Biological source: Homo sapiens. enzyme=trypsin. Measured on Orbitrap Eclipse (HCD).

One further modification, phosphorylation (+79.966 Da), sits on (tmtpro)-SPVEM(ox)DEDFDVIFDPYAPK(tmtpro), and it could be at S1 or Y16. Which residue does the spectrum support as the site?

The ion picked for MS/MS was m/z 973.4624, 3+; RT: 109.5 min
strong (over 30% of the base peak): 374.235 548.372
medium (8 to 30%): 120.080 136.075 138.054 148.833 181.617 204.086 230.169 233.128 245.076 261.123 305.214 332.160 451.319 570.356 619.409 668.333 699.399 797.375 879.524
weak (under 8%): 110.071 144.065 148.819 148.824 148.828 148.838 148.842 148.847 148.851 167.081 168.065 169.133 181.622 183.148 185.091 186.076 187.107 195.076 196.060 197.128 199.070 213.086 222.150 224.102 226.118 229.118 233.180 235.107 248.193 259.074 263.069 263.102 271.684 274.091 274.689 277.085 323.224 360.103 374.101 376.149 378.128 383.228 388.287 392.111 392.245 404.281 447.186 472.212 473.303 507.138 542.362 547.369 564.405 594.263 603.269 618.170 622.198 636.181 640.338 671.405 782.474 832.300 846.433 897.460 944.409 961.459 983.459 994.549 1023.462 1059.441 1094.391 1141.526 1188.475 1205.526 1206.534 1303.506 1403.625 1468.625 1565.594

ion(s): b3+ at 668.333, b4+ at 797.375 and y5+ at 879.524 | fits: S1 | does not fit: Y16. The position is S1, as in (tmtpro)-S(ph)PVEM(ox)DEDFDVIFDPYAPK(tmtpro).

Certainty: very strong, 99%
Ions assigned: Imm-F 120.080; Imm-Y 136.075; internal PV-CO 169.133; internal DP-CO 185.091; internal PV 197.128; internal DP 213.086; internal VE 229.118; internal PY-CO 233.128; internal YA 235.107; internal DE 245.076; internal EM(ox)-H2O 259.074; internal PY 261.123; internal M(ox)D 263.069; internal DF 263.102; y2++ 274.689; internal EM(ox) 277.085; cleaved tag 305.214; internal PYA 332.160; internal DED 360.103; internal EM(ox)D-H2O 374.101; internal DPY 376.149; internal DFD 378.128; y4-NH3++ 383.228; internal EM(ox)D 392.111; internal DPYA 447.186; y1+ 451.319; b1+ 472.212; internal M(ox)DED 507.138; y2+ 548.372; b3-H3PO4+ 570.356; y3+ 619.409; a3+ 640.338; b3+ 668.333; b4-H3PO4+ 699.399; y4+ 782.474; b4+ 797.375; b5-H3PO4+ 846.433; y5+ 879.524; b5+ 944.409; b6-H3PO4+ 961.459; y6+ 994.549; b6+ 1059.441; b7+ 1188.475; b8-H3PO4+ 1205.526; b8-H3PO4+ M+1 1206.534; b8+ 1303.506; b10+ 1565.594